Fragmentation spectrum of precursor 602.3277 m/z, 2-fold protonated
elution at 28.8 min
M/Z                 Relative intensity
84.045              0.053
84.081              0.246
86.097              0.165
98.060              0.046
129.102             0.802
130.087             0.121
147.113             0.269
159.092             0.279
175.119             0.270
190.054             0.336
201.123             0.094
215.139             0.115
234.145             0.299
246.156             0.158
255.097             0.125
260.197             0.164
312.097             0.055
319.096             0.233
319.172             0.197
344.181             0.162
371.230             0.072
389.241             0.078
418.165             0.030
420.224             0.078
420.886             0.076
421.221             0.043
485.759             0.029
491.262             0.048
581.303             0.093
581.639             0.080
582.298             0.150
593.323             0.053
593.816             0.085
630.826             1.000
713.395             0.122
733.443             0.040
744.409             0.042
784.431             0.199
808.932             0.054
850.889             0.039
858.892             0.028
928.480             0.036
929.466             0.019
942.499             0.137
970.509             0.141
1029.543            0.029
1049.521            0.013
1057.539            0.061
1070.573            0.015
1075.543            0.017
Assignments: [(129.102, "y1-H2O"), (234.145, "y2"), (159.092, "imm. W"), (147.113, "y1"), (84.081, "imm. K-NH3"), (784.431, "b7"), (86.097, "imm. L/I"), (970.509, "b8"), (713.395, "b6"), (130.087, "y1-NH3"), (593.816, "p-NH3 2+"), (420.224, "y3"), (1057.539, "b9"), (593.323, "p-H2O 2+"), (84.045, "imm. E-H2O"), (491.262, "y4"), (1029.543, "y9-H2O"), (485.759, "b8 2+")]
Proposed peptides:
  RLVSQEAWSK (0.90)
Precursor mass error: +0.1 ppm | Intensity explained: 43% | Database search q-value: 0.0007 | Neutral mass: 1202.641 Da | Order not shown by the fragments: R1-E6

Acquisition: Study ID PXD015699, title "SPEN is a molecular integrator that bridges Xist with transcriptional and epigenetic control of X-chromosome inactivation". The origin of the sample is Mus musculus. Conditions of this sample: material: nuclear extract; extract: GFP-trap immunoprecipitate. Protease for the digest: trypsin. Instrument: Q Exactive HF-X, HCD.